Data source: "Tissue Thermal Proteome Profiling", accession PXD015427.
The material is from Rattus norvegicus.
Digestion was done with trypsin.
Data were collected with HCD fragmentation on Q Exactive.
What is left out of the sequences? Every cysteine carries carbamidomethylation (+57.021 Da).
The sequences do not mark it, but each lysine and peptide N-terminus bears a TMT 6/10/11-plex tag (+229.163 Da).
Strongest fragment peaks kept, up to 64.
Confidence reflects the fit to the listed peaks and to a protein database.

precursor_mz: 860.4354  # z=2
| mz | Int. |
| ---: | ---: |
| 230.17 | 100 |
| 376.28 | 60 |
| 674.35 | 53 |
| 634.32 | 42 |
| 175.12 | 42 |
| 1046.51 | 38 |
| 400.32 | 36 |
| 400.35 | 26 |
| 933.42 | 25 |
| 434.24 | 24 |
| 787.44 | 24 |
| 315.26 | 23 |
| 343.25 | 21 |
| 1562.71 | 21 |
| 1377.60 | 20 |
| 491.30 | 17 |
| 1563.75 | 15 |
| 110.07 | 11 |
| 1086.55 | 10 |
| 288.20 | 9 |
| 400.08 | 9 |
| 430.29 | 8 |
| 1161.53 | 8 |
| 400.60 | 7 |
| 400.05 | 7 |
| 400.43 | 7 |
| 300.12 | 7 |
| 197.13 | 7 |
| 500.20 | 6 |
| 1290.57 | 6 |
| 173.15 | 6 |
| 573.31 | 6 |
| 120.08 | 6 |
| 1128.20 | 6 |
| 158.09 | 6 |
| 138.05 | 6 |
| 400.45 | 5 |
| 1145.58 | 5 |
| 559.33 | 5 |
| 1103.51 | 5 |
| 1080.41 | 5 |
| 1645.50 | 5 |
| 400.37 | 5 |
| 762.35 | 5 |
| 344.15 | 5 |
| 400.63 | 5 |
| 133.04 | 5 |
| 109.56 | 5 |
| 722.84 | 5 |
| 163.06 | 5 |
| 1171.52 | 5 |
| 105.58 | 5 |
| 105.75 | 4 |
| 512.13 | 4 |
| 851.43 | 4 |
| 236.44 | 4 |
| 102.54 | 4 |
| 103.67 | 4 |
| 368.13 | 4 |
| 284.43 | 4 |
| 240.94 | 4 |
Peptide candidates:
1) LSEDLPSDAETSAR (0.99)
Mods: only the fixed ones; Chemical formula: C68[13C]4H119N18[15N]O29; Monoisotopic mass: 1718.8526 Da; Cleavages seen: 8 of 13; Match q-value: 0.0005; Organism: Rattus norvegicus; Neutral mass: 1718.856 Da
Ion assignments: {"y1": 175.12, "y4": 434.24, "y6": 634.32, "y9": 933.42, "y10": 1046.51, "y11": 1161.53, "y12": 1290.57, "y13": 1377.60, "b1": 343.25, "b2": 430.29, "b3": 559.33, "b4": 674.35, "b5": 787.44, "b8": 1086.55, "y1-NH3": 158.09, "a1": 315.26, "prec-H2O²⁺": 851.43, "int PSD": 300.12, "int PSDAE": 500.20, "tag ion": 230.17}